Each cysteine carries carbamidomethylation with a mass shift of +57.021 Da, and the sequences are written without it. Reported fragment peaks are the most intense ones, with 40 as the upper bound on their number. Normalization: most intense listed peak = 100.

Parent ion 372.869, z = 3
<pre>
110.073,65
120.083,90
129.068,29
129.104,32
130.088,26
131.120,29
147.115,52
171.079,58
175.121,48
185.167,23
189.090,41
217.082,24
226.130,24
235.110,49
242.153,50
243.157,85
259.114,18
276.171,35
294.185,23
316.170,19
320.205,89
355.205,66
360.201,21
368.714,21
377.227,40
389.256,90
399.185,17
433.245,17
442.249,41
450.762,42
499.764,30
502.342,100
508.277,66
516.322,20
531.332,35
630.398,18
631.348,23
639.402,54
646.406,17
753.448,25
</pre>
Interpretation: TDFNHLITR - 99%
Molecular formula: C49H77N15O15 | Monoisotopic mass: 1115.5724 Da | Intensity explained: 56% | Backbone bonds with an ion: 8 of 8 | Stretches of unproven order: none
Labelled peaks:
175.121,y1
276.171,y2
389.256,y3
502.342,y4
639.402,y5
320.205,y5++
753.448,y6
377.227,y6++
450.762,y7++
508.277,y8++
217.082,b2
368.714,y6-NH3++
442.249,y7-NH3++
499.764,y8-NH3++
189.090,a2
399.185,internal FNH
110.073,imm H
120.083,imm F

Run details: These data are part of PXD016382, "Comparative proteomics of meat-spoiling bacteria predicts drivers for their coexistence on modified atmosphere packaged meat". The sample was digested using trypsin. Spectra from Q Exactive HF-X, fragmentation method HCD.